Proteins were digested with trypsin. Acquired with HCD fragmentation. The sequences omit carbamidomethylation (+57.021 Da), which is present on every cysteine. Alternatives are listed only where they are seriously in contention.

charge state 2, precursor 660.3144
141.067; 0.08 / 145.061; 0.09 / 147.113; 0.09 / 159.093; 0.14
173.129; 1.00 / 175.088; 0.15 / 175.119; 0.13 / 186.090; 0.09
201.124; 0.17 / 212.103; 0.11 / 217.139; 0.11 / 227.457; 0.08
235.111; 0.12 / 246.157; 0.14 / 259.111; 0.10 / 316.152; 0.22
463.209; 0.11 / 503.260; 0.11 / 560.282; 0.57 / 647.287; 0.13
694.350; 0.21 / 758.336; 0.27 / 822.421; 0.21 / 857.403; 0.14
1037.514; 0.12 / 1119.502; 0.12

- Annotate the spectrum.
  y1 = 147.113, y6 = 758.336, y7 = 857.403, y9 = 1119.502, b2 = 201.124, b3 = 316.152, a2 = 173.129

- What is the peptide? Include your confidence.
  SIDFVFEM[Oxidation]TSK
Confidence: firm

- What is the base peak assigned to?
  m/z 173.129, ion a2, the first 2 residues (SI), charge 1+, minus CO.